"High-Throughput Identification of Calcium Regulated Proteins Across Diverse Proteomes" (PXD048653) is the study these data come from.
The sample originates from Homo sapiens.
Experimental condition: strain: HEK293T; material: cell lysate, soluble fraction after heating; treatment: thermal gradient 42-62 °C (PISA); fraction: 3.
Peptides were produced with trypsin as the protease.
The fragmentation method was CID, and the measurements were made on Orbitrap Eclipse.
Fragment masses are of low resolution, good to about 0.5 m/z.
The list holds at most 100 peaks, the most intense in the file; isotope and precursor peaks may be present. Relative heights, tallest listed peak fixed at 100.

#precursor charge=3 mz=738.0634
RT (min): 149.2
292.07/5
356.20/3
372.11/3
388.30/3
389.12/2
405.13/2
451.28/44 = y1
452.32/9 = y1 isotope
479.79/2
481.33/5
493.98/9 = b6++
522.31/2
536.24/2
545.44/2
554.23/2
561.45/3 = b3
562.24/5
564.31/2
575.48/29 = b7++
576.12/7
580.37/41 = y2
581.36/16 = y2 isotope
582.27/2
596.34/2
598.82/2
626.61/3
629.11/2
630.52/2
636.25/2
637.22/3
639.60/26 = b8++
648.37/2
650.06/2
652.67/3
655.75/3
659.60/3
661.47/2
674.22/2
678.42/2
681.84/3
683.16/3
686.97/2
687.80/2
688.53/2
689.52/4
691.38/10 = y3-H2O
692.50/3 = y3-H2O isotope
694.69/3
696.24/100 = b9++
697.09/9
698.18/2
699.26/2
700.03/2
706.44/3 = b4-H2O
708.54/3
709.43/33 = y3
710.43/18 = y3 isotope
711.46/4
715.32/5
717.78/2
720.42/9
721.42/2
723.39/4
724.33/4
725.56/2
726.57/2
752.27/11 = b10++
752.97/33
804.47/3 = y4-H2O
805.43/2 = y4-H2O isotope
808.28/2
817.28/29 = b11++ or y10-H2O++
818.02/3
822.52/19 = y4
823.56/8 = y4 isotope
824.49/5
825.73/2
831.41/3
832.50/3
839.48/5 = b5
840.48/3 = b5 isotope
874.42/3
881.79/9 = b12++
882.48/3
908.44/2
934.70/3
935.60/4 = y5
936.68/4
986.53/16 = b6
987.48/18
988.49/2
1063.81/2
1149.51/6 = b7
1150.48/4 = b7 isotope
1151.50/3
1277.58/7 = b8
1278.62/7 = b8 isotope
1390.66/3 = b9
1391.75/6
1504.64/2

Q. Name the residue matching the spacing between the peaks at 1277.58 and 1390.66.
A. Observed 113.08, residue mass 113.08, matched to leucine or isoleucine (L/I).

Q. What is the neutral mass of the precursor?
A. The neutral mass is 2211.168 Da, from (m/z − 1.00728) × 3.

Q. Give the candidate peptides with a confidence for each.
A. {"(tmtpro)-AANYDFYQLLEEK(tmtpro)": "99%"}

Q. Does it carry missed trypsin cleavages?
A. No missed sites.

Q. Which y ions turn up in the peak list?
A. y1, y2, y3, y4 and y5.

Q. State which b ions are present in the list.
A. b3, b5, b6, b7, b8, b9, b10 and b12.

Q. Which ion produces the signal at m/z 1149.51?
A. The ion b7 accounts for m/z 1149.51: the first 7 residues (AANYDFY), charge 1+.